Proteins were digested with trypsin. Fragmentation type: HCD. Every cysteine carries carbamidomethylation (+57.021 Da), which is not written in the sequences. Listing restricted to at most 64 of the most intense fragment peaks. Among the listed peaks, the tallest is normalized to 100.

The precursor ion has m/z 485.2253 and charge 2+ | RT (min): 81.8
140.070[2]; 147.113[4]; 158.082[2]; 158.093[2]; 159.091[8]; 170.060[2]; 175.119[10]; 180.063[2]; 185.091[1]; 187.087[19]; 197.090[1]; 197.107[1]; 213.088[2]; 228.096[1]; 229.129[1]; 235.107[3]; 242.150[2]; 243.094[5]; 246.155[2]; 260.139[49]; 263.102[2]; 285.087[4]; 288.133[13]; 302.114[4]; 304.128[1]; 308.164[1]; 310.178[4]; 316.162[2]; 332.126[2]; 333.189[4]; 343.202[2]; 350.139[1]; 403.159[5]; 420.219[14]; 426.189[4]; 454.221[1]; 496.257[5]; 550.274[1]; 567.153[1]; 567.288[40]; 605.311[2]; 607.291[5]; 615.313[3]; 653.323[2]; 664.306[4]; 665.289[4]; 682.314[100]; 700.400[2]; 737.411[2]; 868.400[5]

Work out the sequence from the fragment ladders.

The precursor's neutral mass is 968.436 Da, given m/z 485.2253 and charge 2+.

y series | from C-terminus | start H2O + H+ (19.018):
y1 175.119: +156.101 = R
y2 246.155: +71.036 = A
y3 333.189: +87.034 = S
y4 420.219: +87.030 = S
y5 567.288: +147.069 = F
y6 682.314: +115.026 = D
y7 868.400: +186.086 = W
Subtracting the last y ion from MH+: 101.04 = T

b series, reading in from the N-terminus, initial value a proton (1.007):
b2 288.133: +287.126 = possibly M + R, or T + W (order not shown)
b3 403.159: +115.026 = D

matched_peptide = TWDFSSAR; calculated_mass = 968.435 Da.

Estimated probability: 99%
Annotation:
y1-NH3: 158.093
immonium W: 159.091
y1: 175.119
y2-NH3: 229.129
internal-FS: 235.107
y2: 246.155
a2: 260.139
internal-DF: 263.102
b2: 288.133
internal-WD: 302.114
y3-NH3: 316.162
y3: 333.189
b3: 403.159
y4: 420.219
y7-NH3++: 426.189
y5: 567.288
y6-H2O: 664.306
y6-NH3: 665.289
y6: 682.314
y7: 868.400